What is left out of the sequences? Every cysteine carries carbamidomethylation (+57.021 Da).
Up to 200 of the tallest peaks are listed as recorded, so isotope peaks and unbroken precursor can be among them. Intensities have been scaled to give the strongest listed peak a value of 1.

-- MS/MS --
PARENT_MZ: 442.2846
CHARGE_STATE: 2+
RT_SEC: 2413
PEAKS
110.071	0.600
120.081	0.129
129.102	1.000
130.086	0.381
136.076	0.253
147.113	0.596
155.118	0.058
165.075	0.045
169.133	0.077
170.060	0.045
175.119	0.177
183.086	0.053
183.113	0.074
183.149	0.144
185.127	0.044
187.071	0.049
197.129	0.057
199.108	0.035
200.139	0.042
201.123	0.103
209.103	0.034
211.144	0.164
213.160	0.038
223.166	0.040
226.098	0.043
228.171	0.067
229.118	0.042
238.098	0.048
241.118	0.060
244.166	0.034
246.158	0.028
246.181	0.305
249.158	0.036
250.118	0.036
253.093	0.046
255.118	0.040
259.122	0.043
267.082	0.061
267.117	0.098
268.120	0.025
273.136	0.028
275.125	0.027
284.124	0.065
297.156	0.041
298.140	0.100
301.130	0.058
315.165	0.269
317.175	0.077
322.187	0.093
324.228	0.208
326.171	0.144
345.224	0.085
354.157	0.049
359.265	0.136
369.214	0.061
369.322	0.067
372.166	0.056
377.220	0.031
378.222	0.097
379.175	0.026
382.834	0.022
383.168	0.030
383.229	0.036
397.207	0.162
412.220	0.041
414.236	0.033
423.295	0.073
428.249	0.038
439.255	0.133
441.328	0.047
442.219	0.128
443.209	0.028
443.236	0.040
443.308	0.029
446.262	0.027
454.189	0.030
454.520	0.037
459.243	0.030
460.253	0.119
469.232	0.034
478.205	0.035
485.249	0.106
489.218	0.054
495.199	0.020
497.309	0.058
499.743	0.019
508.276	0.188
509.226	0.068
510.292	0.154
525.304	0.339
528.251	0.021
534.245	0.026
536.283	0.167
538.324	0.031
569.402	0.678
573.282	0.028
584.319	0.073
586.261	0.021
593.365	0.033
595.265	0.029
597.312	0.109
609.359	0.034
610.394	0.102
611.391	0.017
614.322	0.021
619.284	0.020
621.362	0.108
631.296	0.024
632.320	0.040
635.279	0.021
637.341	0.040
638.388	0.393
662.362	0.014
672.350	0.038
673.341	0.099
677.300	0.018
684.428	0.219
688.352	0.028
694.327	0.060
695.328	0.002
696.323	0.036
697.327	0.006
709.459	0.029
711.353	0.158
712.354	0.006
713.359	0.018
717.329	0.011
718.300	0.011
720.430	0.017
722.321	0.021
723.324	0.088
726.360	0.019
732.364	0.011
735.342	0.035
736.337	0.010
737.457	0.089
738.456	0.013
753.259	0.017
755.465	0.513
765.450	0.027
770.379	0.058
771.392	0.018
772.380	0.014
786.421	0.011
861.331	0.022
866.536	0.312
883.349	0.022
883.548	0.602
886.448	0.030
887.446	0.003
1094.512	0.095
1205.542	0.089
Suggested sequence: KADPIIVK (prob. 99%)
Modified residues: none
Calculated monoisotopic mass: 882.5539 Da
Matched intensity: 47%
Order not fixed by the main ion series: none
Fragment assignments: y1-H2O+ at 129.102; y1-NH3+ at 130.086; y1+ at 147.113; b2-NH3+ at 183.113; b2+ at 200.139; y2-H2O+ at 228.171; y2+ at 246.181; ADP internal at 284.124; b3-H2O+ at 297.156; b3-NH3+ at 298.140; b3+ at 315.165; PII internal at 324.228; DPI internal at 326.171; y3+ at 359.265; ADPI internal at 397.207; b4+ at 412.220; PIIV internal at 423.295; DPII internal at 439.255; a5+ at 497.309; b5-NH3+ at 508.276; b5+ at 525.304; y5+ at 569.402; a6+ at 610.394; b6-NH3+ at 621.362; b6+ at 638.388; y6+ at 684.428; a7+ at 709.459; b7-NH3+ at 720.430; b7+ at 737.457; b7+ isotope at 738.456; y7+ at 755.465

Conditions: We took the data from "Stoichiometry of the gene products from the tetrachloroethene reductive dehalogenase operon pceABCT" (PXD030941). Proteins were digested with trypsin. Analysis was carried out on Orbitrap Exploris 480.